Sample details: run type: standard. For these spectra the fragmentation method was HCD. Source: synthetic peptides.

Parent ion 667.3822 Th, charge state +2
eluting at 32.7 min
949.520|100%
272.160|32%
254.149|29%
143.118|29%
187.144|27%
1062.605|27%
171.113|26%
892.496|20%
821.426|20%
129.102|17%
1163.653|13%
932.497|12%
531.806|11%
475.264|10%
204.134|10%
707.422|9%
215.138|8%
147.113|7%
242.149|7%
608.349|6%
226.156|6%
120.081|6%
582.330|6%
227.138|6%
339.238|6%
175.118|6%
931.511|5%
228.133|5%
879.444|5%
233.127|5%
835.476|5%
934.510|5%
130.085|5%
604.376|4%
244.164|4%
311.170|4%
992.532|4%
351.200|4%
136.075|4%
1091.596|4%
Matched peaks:
147.113	y1
204.134	y2
351.200	y3
608.349	y5
707.422	y6
835.476	y7
892.496	y8
949.520	y9
475.264	y9++
1062.605	y10
531.806	y10++
1163.653	y11
582.330	y11++
171.113	b2
272.160	b3
129.102	y1-H2O
130.085	y1-NH3
931.511	y9-H2O
932.497	y9-NH3
254.149	b3-H2O
143.118	a2
244.164	a3
187.144	int LT-CO
215.138	int LT
228.133	int QV
120.081	Imm-F
Assignment: GLTLGGQVRTFGK (0.99)
Elemental formula: C59H100N18O17
Mass error: -1.2 ppm
Explained intensity: 84%
Precursor neutral mass: 1332.750 Da